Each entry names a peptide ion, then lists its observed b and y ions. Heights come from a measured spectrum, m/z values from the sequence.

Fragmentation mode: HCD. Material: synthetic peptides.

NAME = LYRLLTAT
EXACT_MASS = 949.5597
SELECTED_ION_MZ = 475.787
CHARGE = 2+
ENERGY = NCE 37
MZ        abundance Annotation
-----------------------------
120.07    999       y(1)
191.10    290       y(2)
273.67    20        b(4)^2+
277.15    70        b(2)
292.15    10        y(3)
380.74    20        b(6)^2+
433.26    539       b(3)
546.34    380       b(4)
659.42    470       b(5)
674.42    190       y(6)
760.47    450       b(6)
831.51    220       b(7)
837.48    200       y(7)

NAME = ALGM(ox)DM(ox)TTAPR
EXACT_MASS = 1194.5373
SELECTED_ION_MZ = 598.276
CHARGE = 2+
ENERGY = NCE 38
MZ        abundance Annotation
-----------------------------
175.12    250       y(1)
185.13    529       b(2)
242.15    529       b(3)
272.17    999       y(2)
343.21    599       y(3)
346.67    20        y(6)^2+
389.19    40        b(4)
404.19    30        y(7)^2+
444.26    649       y(4)
477.70    70        y(8)^2+
506.22    30        y(9)^2+
545.30    759       y(5)
562.76    20        y(10)^2+
692.34    260       y(6)
807.37    430       y(7)
954.40    30        y(8)
1011.42   150       y(9)

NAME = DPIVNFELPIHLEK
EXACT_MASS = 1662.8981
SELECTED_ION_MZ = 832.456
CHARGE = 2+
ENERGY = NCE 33
MZ        abundance Annotation
-----------------------------
147.11    40        y(1)
213.09    420       b(2)
276.16    60        y(2)
326.17    999       b(3)
389.24    100       y(3)
425.24    280       b(4)
526.30    300       y(4)
539.28    110       b(5)
563.32    10        y(9)^2+
620.34    20        y(10)^2+
639.38    20        y(5)
669.87    20        y(11)^2+
686.35    80        b(6)
736.44    599       y(6)
774.94    50        y(13)^2+
815.39    50        b(7)
849.52    210       y(7)
928.48    30        b(8)
978.56    210       y(8)
1125.63   220       y(9)
1239.67   539       y(10)
1275.67   10        b(11)
1338.74   310       y(11)
1451.83   40        y(12)

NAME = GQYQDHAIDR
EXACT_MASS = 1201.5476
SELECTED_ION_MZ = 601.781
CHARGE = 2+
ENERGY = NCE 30
MZ        abundance Annotation
-----------------------------
175.12    400       y(1)
186.09    829       b(2)
290.15    180       y(2)
306.17    60        y(5)^2+
349.15    180       b(3)
363.68    60        y(6)^2+
403.23    160       y(3)
427.71    110       y(7)^2+
474.27    340       y(4)
509.24    999       y(8)^2+
573.27    80        y(9)^2+
592.24    40        b(5)
611.33    649       y(5)
726.35    659       y(6)
729.30    80        b(6)
800.33    90        b(7)
854.41    509       y(7)
913.42    90        b(8)
1017.47   789       y(8)
1028.44   160       b(9)

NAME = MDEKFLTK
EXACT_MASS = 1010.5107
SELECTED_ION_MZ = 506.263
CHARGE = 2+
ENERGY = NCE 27
MZ        abundance Annotation
-----------------------------
147.11    333       y(1)
247.07    416       b(2)
248.16    250       y(2)
361.24    83        y(3)
376.12    83        b(3)
383.23    416       y(6)^2+
440.74    416       y(7)^2+
508.31    250       y(4)
636.41    250       y(5)
764.36    166       b(6)
765.45    666       y(6)
865.41    166       b(7)
880.48    999       y(7)

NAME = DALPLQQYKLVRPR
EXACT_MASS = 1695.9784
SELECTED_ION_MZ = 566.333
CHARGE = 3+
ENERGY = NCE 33
MZ        abundance Annotation
-----------------------------
187.07    120       b(2)
272.17    20        y(2)
300.16    20        b(3)
466.30    10        y(7)^2+
530.32    40        y(8)^2+
594.35    140       y(9)^2+
650.90    110       y(10)^2+
699.42    999       y(11)^2+
755.96    50        y(12)^2+

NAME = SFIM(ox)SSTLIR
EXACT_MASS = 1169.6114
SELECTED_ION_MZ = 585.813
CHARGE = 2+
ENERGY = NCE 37
MZ        abundance Annotation
-----------------------------
175.12    212       y(1)
235.11    599       b(2)
288.20    75        y(2)
348.19    125       b(3)
401.29    50        y(3)
412.22    25        y(7)^2+
502.33    112       y(4)
589.37    262       y(5)
676.40    999       y(6)
823.43    524       y(7)
936.52    150       y(8)